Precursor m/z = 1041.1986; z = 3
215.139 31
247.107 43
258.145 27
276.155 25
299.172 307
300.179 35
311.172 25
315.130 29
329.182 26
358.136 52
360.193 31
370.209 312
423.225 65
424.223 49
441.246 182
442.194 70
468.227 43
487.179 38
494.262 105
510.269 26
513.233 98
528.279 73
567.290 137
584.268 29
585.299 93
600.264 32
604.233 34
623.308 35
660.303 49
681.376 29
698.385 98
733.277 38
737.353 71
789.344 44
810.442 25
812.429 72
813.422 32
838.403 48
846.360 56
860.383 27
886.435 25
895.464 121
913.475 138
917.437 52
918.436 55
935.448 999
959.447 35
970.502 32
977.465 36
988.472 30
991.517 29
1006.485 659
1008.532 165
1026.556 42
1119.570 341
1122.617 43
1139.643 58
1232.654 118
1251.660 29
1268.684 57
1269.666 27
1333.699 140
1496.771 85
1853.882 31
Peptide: [+57.0215]-AAVAASGLNTLLEGDGQYTLLAPTNEAFEK - moderate
Precursor neutral mass: 3120.574 Da
Peak annotations:
TL internal 215.14
y2-H2O+ 258.15
y2+ 276.16
b3+ 299.17
LNT-H2O internal 311.17
NEA internal 315.13
LNT internal 329.18
GDGQ internal 358.14
b4+ 370.21
y3+ 423.23
b5+ 441.25
PTNE internal 442.19
y8++ 468.23
y4+ 494.26
b6-H2O+ 510.27
PTNEA internal 513.23
b6+ 528.28
b7-H2O+ 567.29
b7+ 585.30
y5+ 623.31
PTNEAF internal 660.30
b8+ 698.39
y6+ 737.35
b9+ 812.43
y7+ 838.40
b10-H2O+ 895.46
b10+ 913.48
y8-H2O+ 917.44
y8-H2O+ M+1 918.44
y8+ 935.45
y9-H2O+ 988.47
y9+ 1006.49
b11+ 1026.56
y10+ 1119.57
b12-NH3+ 1122.62
b12+ 1139.64
y11+ 1232.65
b13-NH3+ 1251.66
b13+ 1268.68
y12+ 1333.70
y13+ 1496.77
y17+ 1853.88

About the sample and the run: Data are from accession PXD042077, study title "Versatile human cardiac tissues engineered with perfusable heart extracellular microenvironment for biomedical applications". The origin of the sample is Sus scrofa domesticus. Sample conditions: material: decellularized heart extracellular matrix hydrogel. Proteolysis was carried out with trypsin. Peptides were fragmented with HCD and the spectra were recorded on Q Exactive HF.